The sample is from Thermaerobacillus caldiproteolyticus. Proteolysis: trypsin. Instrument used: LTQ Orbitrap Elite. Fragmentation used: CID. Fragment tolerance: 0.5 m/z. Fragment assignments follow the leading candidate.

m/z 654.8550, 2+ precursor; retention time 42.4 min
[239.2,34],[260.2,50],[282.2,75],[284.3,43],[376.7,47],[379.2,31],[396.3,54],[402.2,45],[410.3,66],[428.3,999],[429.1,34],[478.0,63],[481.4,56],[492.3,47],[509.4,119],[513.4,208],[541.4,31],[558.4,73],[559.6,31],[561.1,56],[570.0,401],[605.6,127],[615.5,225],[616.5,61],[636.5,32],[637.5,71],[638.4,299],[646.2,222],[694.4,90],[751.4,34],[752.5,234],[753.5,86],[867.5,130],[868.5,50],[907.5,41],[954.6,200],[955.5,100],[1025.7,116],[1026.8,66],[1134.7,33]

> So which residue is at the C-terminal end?
The residue is arginine (R).

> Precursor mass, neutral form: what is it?
Computed: 1307.695 Da. Method: (m/z − 1.00728) × 2.

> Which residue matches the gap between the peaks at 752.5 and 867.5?
A residue mass of 115.0, that of aspartate (D), matches the observed gap of 115.0.

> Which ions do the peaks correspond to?
284.3,b3
402.2,y3
478.0,y9++
513.4,y10++
541.4,y5-NH3
558.4,y5
559.6,y5 M+1
570.0,y11++
605.6,y12++
615.5,y6
616.5,y6 M+1
646.2,precursor-H2O++
694.4,b7
751.4,b8
752.5,y7
753.5,y7 M+1
867.5,y8
868.5,y8 M+1
907.5,b10
954.6,y9
955.5,y9 M+1
1025.7,y10
1026.8,y10 M+1
1134.7,b12

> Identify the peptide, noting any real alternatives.
VAIASDHGGVNIR
How sure: 99%